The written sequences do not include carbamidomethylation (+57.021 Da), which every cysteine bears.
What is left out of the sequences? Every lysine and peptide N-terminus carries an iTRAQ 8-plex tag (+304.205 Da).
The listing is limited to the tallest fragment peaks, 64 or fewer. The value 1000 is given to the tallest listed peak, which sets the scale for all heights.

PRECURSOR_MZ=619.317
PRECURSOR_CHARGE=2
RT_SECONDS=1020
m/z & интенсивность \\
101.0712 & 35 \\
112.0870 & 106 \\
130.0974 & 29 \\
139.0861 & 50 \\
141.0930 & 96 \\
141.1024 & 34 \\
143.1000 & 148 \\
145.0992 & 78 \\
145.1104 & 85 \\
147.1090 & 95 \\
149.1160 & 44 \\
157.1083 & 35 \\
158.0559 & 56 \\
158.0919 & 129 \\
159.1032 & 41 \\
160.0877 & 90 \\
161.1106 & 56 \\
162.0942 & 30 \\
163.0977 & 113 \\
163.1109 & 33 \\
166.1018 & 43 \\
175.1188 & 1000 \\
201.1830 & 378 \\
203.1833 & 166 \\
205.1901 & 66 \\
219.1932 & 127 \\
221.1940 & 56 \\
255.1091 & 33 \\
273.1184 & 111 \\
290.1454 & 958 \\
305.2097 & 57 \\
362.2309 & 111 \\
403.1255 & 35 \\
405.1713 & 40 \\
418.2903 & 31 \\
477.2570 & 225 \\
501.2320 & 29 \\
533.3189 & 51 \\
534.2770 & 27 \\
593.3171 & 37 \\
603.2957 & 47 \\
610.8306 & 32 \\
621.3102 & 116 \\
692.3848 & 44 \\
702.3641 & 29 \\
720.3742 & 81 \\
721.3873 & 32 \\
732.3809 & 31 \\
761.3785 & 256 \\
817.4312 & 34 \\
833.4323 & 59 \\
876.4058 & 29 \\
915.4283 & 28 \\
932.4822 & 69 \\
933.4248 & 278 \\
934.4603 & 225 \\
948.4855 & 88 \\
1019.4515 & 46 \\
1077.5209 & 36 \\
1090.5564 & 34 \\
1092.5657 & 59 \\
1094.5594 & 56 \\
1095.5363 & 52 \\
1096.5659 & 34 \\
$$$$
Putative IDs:
* GDGSVLDDR | 99%
Share of listed intensity explained: 53%
Cleavages seen: 8 of 8
Protein match: Phycocyanin beta subunit (cpcB1, B0JHB5)
Protein positions: 100-108
Protein's organism: Microcystis aeruginosa
Precursor neutral mass: 1236.619 Da
Residues the ladder does not order: none
Peak labels:
- imm. R-NH3, 112.09
- y(1)-H2O, 157.11
- y(1)-NH3, 158.09
- y(1), 175.12
- y(2)-NH3, 273.12
- y(2), 290.15
- tag ion, 305.21
- b(1), 362.23
- y(3), 405.17
- b(2), 477.26
- y(4)-NH3, 501.23
- b(3), 534.28
- a(4), 593.32
- b(4)-H2O, 603.30
- b(4), 621.31
- a(5), 692.38
- b(5)-H2O, 702.36
- b(5), 720.37
- y(7), 761.38
- y(8), 876.41
- b(7), 948.49

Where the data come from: The sample material stems from Microcystis aeruginosa. Recorded for this sample: strain: FACHB-905; material: cells; medium: BG-11 with varied phosphorus; time: 7 days; mixed conditions: phosphorus 5.4 mg/L (2 replicates), 0.054 mg/L (3 replicates), 0 mg/L (3 replicates); fraction: SCX fraction 6. Proteolytic enzyme: trypsin. Spectra from Q Exactive HF, fragmentation method HCD.